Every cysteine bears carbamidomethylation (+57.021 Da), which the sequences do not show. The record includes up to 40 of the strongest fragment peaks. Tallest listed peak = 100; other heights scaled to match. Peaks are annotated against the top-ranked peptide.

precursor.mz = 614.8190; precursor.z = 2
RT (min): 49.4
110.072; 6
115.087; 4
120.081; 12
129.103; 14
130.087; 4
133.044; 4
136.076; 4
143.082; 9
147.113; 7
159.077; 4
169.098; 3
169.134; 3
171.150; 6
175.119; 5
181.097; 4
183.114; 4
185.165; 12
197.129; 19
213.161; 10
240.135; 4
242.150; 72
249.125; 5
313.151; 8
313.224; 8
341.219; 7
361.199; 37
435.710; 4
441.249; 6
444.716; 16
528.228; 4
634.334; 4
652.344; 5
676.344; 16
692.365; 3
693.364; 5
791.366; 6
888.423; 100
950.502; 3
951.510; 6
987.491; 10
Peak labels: y1 at 175.119 | y2 at 361.199 | y5 at 676.344 | y6 at 791.366 | y7 at 888.423 | y7++ at 444.716 | y8 at 987.491 | b2 at 143.082 | b3 at 242.150 | b4 at 341.219 | y7-H2O++ at 435.710 | a2 at 115.087 | a4 at 313.224 | int VP-CO at 169.134 | int VP at 197.129 | int PDTVD at 528.228
Match: AAVVPDTVDWR (confident)
Mods: none; Chemical formula: C55H85N15O17; Error: -1.1 ppm; Intensity explained: 69%; Backbone bonds with an ion: 7 of 10; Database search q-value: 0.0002; Protein: Cathepsin L.1 isoform X1 (ctsl.1, A0A8M2B577); Organism: Danio rerio; Observed mass: 1227.623 Da

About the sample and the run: Organism: Danio rerio. Sample details: material: gastrointestinal tract. The peptides come from proteins digested with trypsin. These are HCD spectra acquired on Q Exactive HF.